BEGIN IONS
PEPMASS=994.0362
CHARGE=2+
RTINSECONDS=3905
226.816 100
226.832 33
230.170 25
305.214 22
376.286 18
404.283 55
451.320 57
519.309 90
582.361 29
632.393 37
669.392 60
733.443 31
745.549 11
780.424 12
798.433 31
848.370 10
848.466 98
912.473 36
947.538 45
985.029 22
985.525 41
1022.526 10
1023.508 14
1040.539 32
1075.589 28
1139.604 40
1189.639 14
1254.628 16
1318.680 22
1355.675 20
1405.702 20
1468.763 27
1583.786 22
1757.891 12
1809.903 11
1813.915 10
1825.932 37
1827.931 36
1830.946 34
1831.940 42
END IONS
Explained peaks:
ion	m/z
y1 +K[+304.2071]	451.320
y2 +M	582.361
y3 +S	669.392
y4 +E	798.433
y5 +N	912.473
y6 +Q	1040.539
y7 +V	1139.604
y8 +D	1254.628
y9 +T	1355.675
y10 +L	1468.763
y11 +D	1583.786
b1 +[+304.2071]-V	404.283
b2 +D	519.309
b3 +L	632.393
b4 +T	733.443
b5 +D	848.466
b6 +V	947.538
b7 +Q	1075.589
b8 +N	1189.639
b9 +E	1318.680
b10 +S	1405.702
y4-H2O	780.424
y6-H2O	1022.526
y6-NH3	1023.508
a1	376.286
prec-H2O²⁺	985.029
prec-NH3²⁺	985.525
whole tag	305.214
What it could be: {"[+304.2071]-VDLTDVQNESMK[+304.2071]": "99%"}
Formula: C72[13C]14H145N17[15N]4O29S
Calculated monoisotopic mass: 1986.0589 Da
Precursor mass error: -0.5 ppm
Share of listed intensity explained: 72%
Bonds covered: 11 of 11
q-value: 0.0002
Protein match: Cyclic nucleotide-binding domain-containing protein (Bd2098, Q6MLB6)
Taxon: Bdellovibrio bacteriovorus
Neutral mass: 1986.058 Da
Order not fixed by the main ion series: none

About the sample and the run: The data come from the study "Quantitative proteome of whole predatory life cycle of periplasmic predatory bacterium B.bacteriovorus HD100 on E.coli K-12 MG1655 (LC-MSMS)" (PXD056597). The sample was taken from Bdellovibrio bacteriovorus HD100. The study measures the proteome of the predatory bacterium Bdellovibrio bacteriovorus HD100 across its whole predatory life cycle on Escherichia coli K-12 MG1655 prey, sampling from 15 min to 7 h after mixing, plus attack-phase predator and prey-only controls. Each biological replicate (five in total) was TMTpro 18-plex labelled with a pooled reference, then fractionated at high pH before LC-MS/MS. Experimental condition: strain: HD100 and K-12 MG1655; material: cell pellet; genotype: wild type; medium: Ca/HEPES buffer. Proteolytic enzyme: trypsin. Instrument for these spectra: Orbitrap Fusion Lumos.